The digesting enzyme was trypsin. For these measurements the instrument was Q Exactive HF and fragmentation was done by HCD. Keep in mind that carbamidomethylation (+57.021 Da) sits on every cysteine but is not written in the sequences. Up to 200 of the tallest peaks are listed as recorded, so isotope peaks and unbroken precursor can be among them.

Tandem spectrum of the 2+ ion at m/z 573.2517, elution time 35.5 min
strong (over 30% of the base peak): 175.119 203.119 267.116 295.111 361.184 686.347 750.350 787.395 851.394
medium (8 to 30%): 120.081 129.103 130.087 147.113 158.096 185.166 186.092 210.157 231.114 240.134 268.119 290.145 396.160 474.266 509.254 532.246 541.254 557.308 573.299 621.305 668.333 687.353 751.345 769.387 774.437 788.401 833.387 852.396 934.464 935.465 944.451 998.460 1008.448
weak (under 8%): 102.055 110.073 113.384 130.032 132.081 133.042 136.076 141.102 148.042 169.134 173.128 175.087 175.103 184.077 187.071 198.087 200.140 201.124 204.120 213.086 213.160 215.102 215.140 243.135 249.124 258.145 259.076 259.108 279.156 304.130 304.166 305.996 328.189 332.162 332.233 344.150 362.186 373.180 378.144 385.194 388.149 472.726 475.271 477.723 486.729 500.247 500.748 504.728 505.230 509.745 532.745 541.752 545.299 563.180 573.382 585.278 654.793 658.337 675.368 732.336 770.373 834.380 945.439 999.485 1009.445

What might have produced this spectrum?
1. M(+15.99)FTEM(+15.99)IADR	99%

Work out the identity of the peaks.
175.12: y1+
290.15: y2+
361.18: y3+
474.27: y4+
621.31: y5+
750.35: y6+
851.39: y7+
998.46: y8+
295.11: b2+
396.16: b3+
557.31: y5-CH4SO+
686.35: y6-CH4SO+
732.34: y6-H2O+
787.40: y7-CH4SO+
833.39: y7-H2O+
934.46: y8-CH4SO+
231.11: b2-CH4SO+
332.16: b3-CH4SO+
378.14: b3-H2O+
267.12: a2+
541.25: parent-CH4SO++
187.07: internal-AD
249.12: internal-FT
102.06: Imm-E
120.08: Imm-F
268.12: a2+ iso1
362.19: y3+ iso1
475.27: y4+ iso1
541.75: parent-CH4SO++ iso1
687.35: y6-CH4SO+ iso1
788.40: y7-CH4SO+ iso1
852.40: y7+ iso1
935.47: y8-CH4SO+ iso1

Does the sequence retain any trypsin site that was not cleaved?
None present.

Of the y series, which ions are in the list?
y1, y2, y3, y4, y5, y6, y7 and y8.